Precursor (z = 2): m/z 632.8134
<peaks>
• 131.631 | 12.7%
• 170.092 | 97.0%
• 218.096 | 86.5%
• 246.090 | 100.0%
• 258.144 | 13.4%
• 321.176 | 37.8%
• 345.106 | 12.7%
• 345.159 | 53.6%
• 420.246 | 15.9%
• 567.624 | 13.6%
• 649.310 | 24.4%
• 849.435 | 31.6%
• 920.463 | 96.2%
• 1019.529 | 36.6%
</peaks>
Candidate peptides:
1. NMVASINDVSSK, probability 99%
Monoisotopic mass: 1263.6129 Da
Cleavages seen: 6 of 11
Neutral mass: 1263.612 Da
Matched peaks: 321.176 (y3) | 420.246 (y4) | 649.310 (y6) | 849.435 (y8) | 920.463 (y9) | 1019.529 (y10) | 246.090 (b2) | 345.159 (b3) | 218.096 (a2) | 258.144 (internal VAS)

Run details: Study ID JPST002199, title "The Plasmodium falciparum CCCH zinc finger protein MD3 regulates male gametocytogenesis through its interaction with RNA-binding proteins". Experimental condition: organism: Plasmodium falciparum. enzyme=trypsin. Fragmentation method: HCD.